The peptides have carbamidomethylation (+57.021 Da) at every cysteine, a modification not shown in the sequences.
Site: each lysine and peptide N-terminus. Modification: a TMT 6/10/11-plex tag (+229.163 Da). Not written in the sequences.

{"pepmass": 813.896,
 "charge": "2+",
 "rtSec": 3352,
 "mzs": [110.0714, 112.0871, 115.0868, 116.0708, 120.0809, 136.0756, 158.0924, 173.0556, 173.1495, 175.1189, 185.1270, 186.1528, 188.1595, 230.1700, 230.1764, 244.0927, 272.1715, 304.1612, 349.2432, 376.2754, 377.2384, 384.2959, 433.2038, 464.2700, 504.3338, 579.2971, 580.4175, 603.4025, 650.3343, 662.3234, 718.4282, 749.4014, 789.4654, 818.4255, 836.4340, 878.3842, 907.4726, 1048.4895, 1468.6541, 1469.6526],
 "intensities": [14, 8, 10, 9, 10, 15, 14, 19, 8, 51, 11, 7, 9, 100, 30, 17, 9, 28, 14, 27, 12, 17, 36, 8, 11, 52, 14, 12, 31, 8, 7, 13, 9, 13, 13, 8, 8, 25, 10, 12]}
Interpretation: FSDAVSAATDEER
Est. probability: 0.99
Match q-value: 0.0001
Source protein: Rho GTPase-activating protein 32 (ARHGAP32, A7KAX9)
Species: Homo sapiens
Observed mass: 1625.777 Da
Fragment ions: 175.1189 [y1] | 304.1612 [y2] | 433.2038 [y3] | 878.3842 [y8] | 1048.4895 [y10] | 377.2384 [b1] | 464.2700 [b2] | 579.2971 [b3] | 650.3343 [b4] | 749.4014 [b5] | 836.4340 [b6] | 907.4726 [b7] | 158.0924 [y1-17] | 818.4255 [b6-18] | 349.2432 [a1] | 112.0871 [imm. R-17] | 120.0809 [imm. F] | 230.1700 [tag ion]

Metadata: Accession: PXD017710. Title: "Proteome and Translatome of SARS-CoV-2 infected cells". The sample material stems from Homo sapiens. The sample: run type: fraction series; material: cells; fraction: 1. The digest was prepared with trypsin. Instrument used: Q Exactive HF. Fragmentation used: HCD.